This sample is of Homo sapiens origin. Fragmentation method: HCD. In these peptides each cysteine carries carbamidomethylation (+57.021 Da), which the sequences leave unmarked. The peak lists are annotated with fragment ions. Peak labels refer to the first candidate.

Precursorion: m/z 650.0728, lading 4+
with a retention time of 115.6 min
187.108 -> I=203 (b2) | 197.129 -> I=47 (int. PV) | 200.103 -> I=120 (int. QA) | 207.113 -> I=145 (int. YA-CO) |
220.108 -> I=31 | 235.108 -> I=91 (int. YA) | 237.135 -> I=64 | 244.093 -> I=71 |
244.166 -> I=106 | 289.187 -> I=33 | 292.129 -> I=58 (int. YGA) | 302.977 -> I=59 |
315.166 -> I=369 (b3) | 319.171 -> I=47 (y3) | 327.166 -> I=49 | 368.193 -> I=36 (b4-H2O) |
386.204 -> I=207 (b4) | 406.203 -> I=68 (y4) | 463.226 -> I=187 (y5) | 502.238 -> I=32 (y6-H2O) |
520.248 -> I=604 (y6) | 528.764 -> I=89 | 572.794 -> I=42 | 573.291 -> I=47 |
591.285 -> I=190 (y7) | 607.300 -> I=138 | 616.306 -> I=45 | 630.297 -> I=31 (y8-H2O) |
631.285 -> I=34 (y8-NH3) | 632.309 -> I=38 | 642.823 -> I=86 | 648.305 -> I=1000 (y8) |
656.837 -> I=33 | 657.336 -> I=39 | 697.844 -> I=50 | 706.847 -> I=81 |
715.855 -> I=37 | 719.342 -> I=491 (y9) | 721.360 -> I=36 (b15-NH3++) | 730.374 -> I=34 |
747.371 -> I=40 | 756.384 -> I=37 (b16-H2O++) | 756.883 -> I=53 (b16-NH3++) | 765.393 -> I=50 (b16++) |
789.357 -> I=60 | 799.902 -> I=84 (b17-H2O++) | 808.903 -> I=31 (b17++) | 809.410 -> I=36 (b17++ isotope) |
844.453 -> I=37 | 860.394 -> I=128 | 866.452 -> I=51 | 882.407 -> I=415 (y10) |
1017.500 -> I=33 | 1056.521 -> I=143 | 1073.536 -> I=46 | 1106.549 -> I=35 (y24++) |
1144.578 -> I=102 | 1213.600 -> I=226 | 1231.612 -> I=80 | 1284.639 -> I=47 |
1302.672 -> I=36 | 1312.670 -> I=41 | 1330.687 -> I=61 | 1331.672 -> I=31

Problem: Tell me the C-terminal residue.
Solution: Arginine (R).

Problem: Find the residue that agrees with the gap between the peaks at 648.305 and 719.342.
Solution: Observed 71.037, residue mass 71.037, matched to alanine (A).

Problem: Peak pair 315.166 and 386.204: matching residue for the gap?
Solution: Taking the difference yields 71.038, in agreement with alanine (A), residue mass 71.037.

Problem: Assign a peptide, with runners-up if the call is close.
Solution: SVQAPSYGARPVSSAASVYAGAGGSGSR (99%)

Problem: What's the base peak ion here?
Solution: The peak at m/z 648.305 comes from y8, that is, the last 8 residues (GAGGSGSR), charge 1+.

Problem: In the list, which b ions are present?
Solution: b2, b3, b4, b16 and b17.

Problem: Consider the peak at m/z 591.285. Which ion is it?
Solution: m/z 591.285 represents y7, namely the last 7 residues (AGGSGSR), charge 1+.

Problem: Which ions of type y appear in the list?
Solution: y3, y4, y5, y6, y7, y8, y9, y10 and y24.